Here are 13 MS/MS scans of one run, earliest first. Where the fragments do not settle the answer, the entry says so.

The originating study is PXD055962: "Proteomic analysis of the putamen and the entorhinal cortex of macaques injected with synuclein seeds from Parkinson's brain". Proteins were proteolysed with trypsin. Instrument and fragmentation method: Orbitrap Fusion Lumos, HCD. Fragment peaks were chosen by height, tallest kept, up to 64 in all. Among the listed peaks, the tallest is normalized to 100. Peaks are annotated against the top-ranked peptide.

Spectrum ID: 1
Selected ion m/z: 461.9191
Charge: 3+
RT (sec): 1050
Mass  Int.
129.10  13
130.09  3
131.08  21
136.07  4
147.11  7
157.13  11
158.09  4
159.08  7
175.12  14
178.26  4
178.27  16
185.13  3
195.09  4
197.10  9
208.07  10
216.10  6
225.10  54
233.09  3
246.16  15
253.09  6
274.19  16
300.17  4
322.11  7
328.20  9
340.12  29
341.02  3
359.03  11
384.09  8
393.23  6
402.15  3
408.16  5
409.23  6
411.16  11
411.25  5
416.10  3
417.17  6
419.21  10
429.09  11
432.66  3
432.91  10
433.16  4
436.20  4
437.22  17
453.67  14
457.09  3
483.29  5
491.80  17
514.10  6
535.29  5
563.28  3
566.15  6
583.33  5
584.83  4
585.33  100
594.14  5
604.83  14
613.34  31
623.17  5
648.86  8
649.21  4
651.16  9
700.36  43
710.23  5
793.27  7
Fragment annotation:
131.08 a(2)
158.09 y(1)-17
159.08 b(2)
175.12 y(1)
216.10 b(3)
409.23 y(11)(3+)
411.25 y(3)-17
432.91 y(12)(3+)
483.29 y(8)-17(2+)
491.80 y(8)(2+)
584.83 y(10)(2+)
604.83 y(11)-17(2+)
613.34 y(11)(2+)
648.86 y(12)(2+)
Peptide: SAGADTRPTVRPR
Confidence: 0.75
Other possibilities: none
Observed mass: 1382.735 Da

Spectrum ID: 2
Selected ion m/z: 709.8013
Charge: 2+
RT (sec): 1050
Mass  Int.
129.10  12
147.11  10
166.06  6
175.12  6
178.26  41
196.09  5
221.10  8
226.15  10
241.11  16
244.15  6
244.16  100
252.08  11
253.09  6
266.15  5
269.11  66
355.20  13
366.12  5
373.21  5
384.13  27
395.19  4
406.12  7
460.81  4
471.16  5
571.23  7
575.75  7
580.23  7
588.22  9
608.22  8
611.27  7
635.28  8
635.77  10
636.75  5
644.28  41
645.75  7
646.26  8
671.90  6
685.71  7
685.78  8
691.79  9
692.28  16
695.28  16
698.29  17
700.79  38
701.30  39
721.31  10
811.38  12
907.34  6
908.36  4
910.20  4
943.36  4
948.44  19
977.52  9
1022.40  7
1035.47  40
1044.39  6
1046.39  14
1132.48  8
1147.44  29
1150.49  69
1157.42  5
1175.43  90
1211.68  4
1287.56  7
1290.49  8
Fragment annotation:
129.10 y(1)-18
147.11 y(1)
226.15 y(2)-18
241.11 a(2)
244.16 y(2)
253.09 HD internal
269.11 b(2)
355.20 y(3)-18
366.12 b(3)-18
373.21 y(3)
384.13 b(3)
471.16 b(4)
575.75 y(10)(2+)
580.23 a(5)
588.22 b(10)(2+)
608.22 b(5)
611.27 y(5)
635.28 y(11)-18(2+)
635.77 y(11)-18(2+) M+1
636.75 b(11)(2+)
644.28 y(11)(2+)
698.29 y(6)
700.79 prec-18(2+)
701.30 prec-18(2+) M+1
721.31 b(6)
811.38 y(7)
948.44 y(8)
1035.47 y(9)
1046.39 b(9)
1132.48 y(10)-18
1147.44 a(10)
1150.49 y(10)
1157.42 b(10)-18
1175.43 b(10)
1287.56 y(11)
Peptide: MHDSHLSSEEPK with a sodium ion in place of a proton (+21.982 Da) (unlocalised)
Confidence: 0.90
Other possibilities: none
Observed mass: 1417.588 Da

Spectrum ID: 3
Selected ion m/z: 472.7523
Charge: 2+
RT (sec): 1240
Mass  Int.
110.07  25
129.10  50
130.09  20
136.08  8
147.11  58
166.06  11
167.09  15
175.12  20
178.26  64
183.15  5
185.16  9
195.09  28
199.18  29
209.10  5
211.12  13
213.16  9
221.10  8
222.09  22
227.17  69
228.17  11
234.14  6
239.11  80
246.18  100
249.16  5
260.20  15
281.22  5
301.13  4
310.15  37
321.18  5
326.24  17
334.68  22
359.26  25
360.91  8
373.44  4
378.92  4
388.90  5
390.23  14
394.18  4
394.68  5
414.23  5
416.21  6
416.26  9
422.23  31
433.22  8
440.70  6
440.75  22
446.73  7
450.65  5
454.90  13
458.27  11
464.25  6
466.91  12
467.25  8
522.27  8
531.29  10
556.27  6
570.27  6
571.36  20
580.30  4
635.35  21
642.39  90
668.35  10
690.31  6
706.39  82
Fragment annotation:
110.07 imm(H)
175.12 y(1)
211.12 a(2)
221.10 b(2)-18
239.11 b(2)
310.15 b(3)
390.23 y(7)-64(2+)
422.23 y(7)(2+)
440.75 prec-64(2+)
458.27 y(4)-64
522.27 y(4)
570.27 b(5)
571.36 y(5)-64
635.35 y(5)
642.39 y(6)-64
706.39 y(6)
Peptide: THAIM[Oxidation]ISR
Confidence: 0.99
Other possibilities: none
Modified residues: oxidation on M5
Observed mass: 943.490 Da
Residues whose order the peaks leave open: I6-S7

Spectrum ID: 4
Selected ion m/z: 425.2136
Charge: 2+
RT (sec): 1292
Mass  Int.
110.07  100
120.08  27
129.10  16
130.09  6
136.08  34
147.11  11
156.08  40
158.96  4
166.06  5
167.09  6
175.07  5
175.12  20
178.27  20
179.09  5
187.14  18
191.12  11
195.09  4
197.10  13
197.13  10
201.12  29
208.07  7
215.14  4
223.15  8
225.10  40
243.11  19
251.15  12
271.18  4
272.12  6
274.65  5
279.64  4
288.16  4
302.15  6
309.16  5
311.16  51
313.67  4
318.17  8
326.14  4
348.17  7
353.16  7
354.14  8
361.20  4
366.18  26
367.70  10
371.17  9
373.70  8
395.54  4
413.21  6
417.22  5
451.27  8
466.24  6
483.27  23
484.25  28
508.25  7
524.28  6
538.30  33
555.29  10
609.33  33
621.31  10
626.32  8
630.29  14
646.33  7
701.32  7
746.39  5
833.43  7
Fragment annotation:
110.07 imm(H)
156.08 y(1)
201.12 a(2)
223.15 LH-28 internal
225.10 y(2)-18
243.11 y(2)
251.15 LH internal
302.15 y(5)-18(2+)
311.16 y(5)(2+)
348.17 b(3)-18
353.16 y(3)-18
354.14 y(3)-17
366.18 b(3)
367.70 y(6)(2+)
371.17 y(3)
466.24 y(4)-18
484.25 y(4)
621.31 y(5)
Peptide: DLHIQSH
Confidence: 0.99
Other possibilities: none
Modified residues: none
Observed mass: 848.413 Da
Residues whose order the peaks leave open: none

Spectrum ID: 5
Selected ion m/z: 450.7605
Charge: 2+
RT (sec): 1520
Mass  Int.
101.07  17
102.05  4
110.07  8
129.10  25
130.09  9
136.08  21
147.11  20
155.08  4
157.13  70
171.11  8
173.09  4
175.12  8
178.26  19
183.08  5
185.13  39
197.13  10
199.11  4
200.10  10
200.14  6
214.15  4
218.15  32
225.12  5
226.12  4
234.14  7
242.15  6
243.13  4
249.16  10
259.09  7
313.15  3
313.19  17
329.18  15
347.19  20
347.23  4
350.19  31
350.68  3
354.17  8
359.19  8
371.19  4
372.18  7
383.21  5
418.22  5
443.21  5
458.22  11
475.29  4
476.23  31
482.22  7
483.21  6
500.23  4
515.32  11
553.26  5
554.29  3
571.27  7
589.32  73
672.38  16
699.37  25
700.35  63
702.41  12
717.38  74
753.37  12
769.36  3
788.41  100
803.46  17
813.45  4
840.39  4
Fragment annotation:
101.07 imm(Q)
129.10 y(1)-18
130.09 y(1)-17
147.11 y(1)
171.11 a(2)
199.11 b(2)
234.14 y(2)
313.15 b(3)
347.23 y(3)
475.29 y(4)
554.29 b(5)
702.41 y(6)
803.46 y(7)
Peptide: PTNIQLSK
Confidence: 0.90
Other possibilities: none
Modified residues: none
Observed mass: 899.506 Da
Residues whose order the peaks leave open: none

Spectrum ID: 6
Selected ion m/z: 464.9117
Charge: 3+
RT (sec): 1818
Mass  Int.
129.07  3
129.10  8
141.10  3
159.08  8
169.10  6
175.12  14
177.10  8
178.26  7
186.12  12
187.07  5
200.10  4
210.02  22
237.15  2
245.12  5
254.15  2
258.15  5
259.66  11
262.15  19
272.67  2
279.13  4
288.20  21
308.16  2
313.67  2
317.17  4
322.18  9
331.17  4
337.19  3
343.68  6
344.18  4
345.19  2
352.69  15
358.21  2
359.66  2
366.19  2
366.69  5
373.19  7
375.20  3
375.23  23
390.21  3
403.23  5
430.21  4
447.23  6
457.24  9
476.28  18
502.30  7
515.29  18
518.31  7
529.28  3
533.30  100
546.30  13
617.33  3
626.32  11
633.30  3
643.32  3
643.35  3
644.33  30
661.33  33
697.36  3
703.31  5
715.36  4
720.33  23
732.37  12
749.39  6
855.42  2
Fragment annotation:
159.08 GT internal
175.12 y(1)
186.12 KG internal
187.07 DA internal
200.10 AQ internal
245.12 y(2)-17
258.15 y(5)-18(2+)
262.15 y(2)
322.18 y(6)-18(2+)
331.17 b(6)(2+)
358.21 y(3)-17
366.69 b(7)(2+)
373.19 b(3)-17
375.23 y(3)
390.21 b(3)
430.21 b(4)-17
447.23 b(4)
476.28 y(4)
515.29 y(5)-18
518.31 a(5)
529.28 b(5)-17
533.30 y(5)
546.30 b(5)
643.32 b(6)-18
643.35 y(6)-18
644.33 y(6)-17
661.33 b(6)
732.37 b(7)
Peptide: [Carbamidomethyl]-GFKGVDAQGTLSR
Confidence: 0.55
Other possibilities: GFK[Carbamidomethyl]GVDAQGTLSR (prob. 0.20)
Observed mass: 1391.713 Da

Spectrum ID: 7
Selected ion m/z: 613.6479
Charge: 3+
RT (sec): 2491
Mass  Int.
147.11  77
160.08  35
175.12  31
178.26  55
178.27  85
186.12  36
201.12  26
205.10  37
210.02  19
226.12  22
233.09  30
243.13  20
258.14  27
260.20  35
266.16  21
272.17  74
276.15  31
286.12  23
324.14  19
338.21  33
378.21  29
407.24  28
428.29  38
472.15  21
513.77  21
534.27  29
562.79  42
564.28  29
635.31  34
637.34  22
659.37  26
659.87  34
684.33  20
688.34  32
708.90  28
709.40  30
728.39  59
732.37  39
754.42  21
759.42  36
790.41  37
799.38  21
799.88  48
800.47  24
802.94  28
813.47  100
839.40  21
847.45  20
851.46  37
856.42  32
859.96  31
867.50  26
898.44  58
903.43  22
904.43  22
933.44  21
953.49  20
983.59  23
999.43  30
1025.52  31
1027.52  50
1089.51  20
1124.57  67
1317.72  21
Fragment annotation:
175.12 y(1)
272.17 y(2)
562.79 y(9)(2+)
688.34 y(5)
799.38 y(13)(2+)
1027.52 y(8)
1124.57 y(9)
Peptide: KLDDDKPPEIC[Propionamide]LEPR
Confidence: 0.40
Other possibilities: none
Observed mass: 1837.922 Da

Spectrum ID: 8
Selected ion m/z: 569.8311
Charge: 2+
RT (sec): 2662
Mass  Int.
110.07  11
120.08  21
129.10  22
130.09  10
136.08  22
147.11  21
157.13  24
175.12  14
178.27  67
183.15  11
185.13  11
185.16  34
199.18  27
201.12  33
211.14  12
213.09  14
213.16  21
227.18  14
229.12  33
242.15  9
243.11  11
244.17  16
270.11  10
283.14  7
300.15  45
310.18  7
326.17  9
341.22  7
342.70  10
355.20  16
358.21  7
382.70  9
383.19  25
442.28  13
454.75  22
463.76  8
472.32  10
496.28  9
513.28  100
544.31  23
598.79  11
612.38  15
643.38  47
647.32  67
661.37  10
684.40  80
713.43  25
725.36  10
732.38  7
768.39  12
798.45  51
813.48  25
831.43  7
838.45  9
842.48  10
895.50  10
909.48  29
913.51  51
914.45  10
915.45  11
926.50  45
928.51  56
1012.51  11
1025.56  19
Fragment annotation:
129.10 y(1)-18
130.09 y(1)-17
147.11 y(1)
183.15 a(2)
211.14 b(2)
244.17 y(2)
270.11 PDG internal
326.17 b(3)
355.20 a(4)
358.21 y(3)
383.19 b(4)
496.28 b(5)
513.28 y(10)(2+)
544.31 y(5)
643.38 y(6)
813.48 y(8)
895.50 b(9)
928.51 y(9)
1025.56 y(10)
Peptide: IPDGIVSVNPK
Confidence: 0.90
Other possibilities: none
Modified residues: none
Observed mass: 1137.648 Da
Residues whose order the peaks leave open: S7-V8

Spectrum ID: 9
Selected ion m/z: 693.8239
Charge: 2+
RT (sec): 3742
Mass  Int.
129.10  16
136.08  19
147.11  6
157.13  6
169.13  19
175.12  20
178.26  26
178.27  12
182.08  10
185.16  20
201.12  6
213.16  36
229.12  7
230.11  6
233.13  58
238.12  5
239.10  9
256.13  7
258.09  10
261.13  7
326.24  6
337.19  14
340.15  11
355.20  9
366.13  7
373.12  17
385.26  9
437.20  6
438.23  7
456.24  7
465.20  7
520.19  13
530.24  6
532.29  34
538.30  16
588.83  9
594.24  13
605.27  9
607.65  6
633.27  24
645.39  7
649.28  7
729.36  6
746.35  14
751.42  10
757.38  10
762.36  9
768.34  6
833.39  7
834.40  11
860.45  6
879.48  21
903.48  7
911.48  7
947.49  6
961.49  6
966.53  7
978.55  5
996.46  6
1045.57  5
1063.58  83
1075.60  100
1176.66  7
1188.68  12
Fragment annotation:
136.08 imm(Y)
182.08 y(1)
239.10 y(2)
340.15 y(3)
366.13 b(3)
437.20 a(4)
465.20 b(4)
594.24 b(5)
Peptide: YSDVEVPASVTGY
Confidence: 0.85
Other possibilities: none
Modified residues: none
Observed mass: 1385.633 Da
Residues whose order the peaks leave open: Y1-D3, V6-V10

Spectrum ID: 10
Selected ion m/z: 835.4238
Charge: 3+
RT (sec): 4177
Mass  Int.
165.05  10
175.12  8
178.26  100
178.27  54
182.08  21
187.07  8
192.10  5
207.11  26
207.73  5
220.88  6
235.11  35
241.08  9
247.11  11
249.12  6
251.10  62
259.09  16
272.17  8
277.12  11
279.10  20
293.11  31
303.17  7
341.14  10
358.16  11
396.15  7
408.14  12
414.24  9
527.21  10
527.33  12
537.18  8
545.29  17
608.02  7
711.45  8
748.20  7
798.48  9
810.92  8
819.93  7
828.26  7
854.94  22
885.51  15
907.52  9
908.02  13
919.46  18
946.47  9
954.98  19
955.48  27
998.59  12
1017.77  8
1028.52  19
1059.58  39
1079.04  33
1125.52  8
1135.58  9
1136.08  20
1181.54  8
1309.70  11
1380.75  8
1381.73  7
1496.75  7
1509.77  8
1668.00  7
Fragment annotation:
175.12 y(1)
207.11 a(2)
235.11 b(2)
272.17 y(2)
414.24 y(4)
527.33 y(5)
711.45 y(7)
798.48 y(8)
810.92 y(15)-17(2+)
854.94 y(16)(2+)
885.51 y(9)
919.46 y(17)(2+)
946.47 y(18)-17(2+)
954.98 y(18)(2+)
955.48 y(18)(2+) M+1
998.59 y(10)
1028.52 y(19)(2+)
1079.04 y(20)(2+)
1135.58 y(21)(2+)
1136.08 y(21)(2+) M+1
1309.70 y(12)
1380.75 y(13)
1509.77 y(14)
Peptide: YALTFAEAQEAC[Propionamide]HLSSAIIAAPR
Confidence: 0.70
Other possibilities: none
Observed mass: 2503.250 Da

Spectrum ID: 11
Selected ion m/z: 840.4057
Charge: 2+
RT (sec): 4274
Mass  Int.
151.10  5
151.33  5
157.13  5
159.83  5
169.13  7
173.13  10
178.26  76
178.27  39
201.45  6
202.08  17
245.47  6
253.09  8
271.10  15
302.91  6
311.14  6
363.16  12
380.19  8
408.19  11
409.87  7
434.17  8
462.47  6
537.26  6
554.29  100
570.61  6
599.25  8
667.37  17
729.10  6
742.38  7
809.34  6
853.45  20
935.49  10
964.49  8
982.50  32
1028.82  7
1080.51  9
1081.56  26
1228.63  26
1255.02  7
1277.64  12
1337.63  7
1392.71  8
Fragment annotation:
202.08 b(2)
271.10 b(3)-18
311.14 YF internal
408.19 PNN[Ammonia-loss]V internal
434.17 b(4)-18
537.26 y(5)-17
554.29 y(5)
599.25 b(5)
667.37 y(6)
809.34 b(7)-18
853.45 y(7)
964.49 y(8)-18
982.50 y(8)
1081.56 y(9)
1228.63 y(10)
Peptide: NSSYFVEWIPNN[Ammonia-loss]VK
Confidence: 0.35
Other possibilities: NSSYFVEWIPN[Ammonia-loss]NVK (prob. 0.35)
Observed mass: 1678.797 Da

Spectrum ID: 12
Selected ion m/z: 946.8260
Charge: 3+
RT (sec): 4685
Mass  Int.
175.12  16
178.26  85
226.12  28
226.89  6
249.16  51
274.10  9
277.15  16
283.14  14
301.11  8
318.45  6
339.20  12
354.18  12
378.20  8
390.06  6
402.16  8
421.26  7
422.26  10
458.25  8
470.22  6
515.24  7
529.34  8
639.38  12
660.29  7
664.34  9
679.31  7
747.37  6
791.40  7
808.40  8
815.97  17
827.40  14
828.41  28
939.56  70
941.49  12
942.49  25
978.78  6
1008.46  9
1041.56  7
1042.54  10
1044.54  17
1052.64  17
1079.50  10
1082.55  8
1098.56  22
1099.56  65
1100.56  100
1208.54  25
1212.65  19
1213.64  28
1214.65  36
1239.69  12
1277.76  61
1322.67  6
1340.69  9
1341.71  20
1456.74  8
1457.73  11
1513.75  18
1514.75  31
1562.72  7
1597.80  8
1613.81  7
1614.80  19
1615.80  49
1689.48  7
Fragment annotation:
175.12 y(1)
226.12 PGA internal
283.14 PGAG internal
339.20 PQL internal
354.18 GAPQ internal
529.34 y(4)
639.38 y(11)(2+)
747.37 b(7)-18
815.97 y(16)(2+)
939.56 y(8)
1008.46 b(10)
1052.64 y(9)
1079.50 b(11)
1208.54 b(12)
1277.76 y(11)
Peptide: EPEPAQLN[Deamidated]GAAEPGAGAPQLPEALLLQR
Confidence: 0.90
Other possibilities: none
Modified residues: deamidation on N8
Observed mass: 2837.456 Da
Residues whose order the peaks leave open: E1-A10, P13-A17, P18-Q19, P21-L24, L25-Q27

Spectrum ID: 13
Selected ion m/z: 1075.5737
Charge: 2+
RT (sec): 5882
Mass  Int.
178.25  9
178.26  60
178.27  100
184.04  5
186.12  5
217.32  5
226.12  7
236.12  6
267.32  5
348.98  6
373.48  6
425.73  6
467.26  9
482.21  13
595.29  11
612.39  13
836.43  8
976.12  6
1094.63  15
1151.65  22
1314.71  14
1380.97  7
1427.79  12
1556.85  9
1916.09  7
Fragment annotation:
482.21 b(4)
595.29 b(5)
612.39 y(5)
836.43 b(7)
1094.63 y(10)
1151.65 y(11)
1314.71 y(12)
1427.79 y(13)
Peptide: C[Carbamidomethyl]LPQ[Ammonia-loss]IQLYGPTNVAPIINR
Confidence: 0.35
Other possibilities: none
Observed mass: 2149.133 Da